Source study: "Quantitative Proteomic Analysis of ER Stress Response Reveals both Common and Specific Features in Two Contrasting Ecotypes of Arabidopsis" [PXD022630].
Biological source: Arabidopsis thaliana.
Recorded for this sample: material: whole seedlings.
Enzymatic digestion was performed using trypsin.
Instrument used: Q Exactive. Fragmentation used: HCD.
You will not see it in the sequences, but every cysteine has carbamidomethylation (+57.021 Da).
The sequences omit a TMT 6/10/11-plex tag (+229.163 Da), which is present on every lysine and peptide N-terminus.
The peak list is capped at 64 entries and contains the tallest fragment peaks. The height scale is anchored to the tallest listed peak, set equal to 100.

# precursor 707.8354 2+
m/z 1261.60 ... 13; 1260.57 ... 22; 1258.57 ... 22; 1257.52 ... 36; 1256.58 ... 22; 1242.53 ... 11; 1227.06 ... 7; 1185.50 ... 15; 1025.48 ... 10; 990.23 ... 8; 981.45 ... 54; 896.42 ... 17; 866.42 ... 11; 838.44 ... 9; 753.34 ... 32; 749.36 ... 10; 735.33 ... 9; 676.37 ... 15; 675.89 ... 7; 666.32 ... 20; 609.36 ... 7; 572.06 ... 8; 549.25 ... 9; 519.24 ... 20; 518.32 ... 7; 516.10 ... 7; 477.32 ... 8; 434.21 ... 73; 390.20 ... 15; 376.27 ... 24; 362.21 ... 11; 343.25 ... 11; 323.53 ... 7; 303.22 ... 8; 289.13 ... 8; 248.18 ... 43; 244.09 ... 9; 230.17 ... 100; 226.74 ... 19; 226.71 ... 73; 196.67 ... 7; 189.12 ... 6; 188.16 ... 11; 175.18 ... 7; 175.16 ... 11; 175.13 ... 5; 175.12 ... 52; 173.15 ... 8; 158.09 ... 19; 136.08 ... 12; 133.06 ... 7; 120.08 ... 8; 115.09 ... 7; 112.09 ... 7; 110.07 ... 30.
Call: CEFSIDQMR
Match confidence: almost certain
Competing matches: none
Modifications: only the fixed ones
Monoisotopic mass: 1413.6584 Da
Share of listed intensity explained: 49%
Bonds covered: 7 of 8
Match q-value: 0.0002
Species: Arabidopsis thaliana
Measured neutral mass: 1413.656 Da
Order not fixed by the main ion series: Q7-M8
Peak annotations:
intact tag 230.17
y3 434.21
b6 981.45
y1 175.12
b4 753.34
b2 519.24
b3 666.32
y1-17 158.09
y7 896.42
b1 390.20
a1 362.21
b5 866.42
y8 1025.48
y6 749.36
y4 549.25
a5 838.44
b4-18 735.33
y2-17 289.13
imm F 120.08
imm R-17 112.09